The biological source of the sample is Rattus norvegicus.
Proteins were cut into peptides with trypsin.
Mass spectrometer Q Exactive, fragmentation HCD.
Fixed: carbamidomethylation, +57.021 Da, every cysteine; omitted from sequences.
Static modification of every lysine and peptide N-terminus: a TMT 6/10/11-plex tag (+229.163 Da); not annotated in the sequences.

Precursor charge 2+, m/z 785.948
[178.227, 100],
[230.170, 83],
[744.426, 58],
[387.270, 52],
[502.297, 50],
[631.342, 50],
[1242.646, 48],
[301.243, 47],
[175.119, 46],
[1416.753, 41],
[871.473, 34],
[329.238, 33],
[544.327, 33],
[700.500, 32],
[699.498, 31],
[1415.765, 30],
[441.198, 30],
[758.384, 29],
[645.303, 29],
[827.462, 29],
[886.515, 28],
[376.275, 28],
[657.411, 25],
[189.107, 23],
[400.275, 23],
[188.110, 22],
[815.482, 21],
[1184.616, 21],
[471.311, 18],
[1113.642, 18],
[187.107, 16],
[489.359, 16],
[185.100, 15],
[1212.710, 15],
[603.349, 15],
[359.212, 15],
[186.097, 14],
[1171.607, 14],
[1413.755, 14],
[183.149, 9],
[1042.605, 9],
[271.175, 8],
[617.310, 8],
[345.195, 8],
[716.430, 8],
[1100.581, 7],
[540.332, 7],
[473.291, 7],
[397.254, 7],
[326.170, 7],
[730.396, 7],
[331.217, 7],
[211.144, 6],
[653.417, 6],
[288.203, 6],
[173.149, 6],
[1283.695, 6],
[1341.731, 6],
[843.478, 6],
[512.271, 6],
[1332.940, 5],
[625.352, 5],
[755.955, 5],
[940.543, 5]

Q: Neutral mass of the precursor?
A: Subtract 1.00728 from the m/z and multiply the result by 2: 1569.881 Da.

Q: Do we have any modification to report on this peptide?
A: No modification to report.

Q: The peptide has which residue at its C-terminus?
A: Residue: arginine (R).

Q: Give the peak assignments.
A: y1 175.119, y2 288.203, y3 387.270, y4 502.297, y7 827.462, y8 940.543, y9 1100.581, y10 1171.607, y11 1242.646, b1 329.238, b2 400.275, b3 471.311, b4 631.342, b5 744.426, b9 1184.616, y2-17 271.175, a1 301.243, a4 603.349, a5 716.430, int(PID) 326.170, int(PIDD) 441.198, tag ion 230.170

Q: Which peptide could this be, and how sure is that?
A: VAACLPIDDVLR
Conf.: 99%

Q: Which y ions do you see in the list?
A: y1, y2, y3, y4, y7, y8, y9, y10 and y11.

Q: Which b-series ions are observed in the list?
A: b1, b2, b3, b4, b5 and b9.

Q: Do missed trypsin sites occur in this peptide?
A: No site was missed.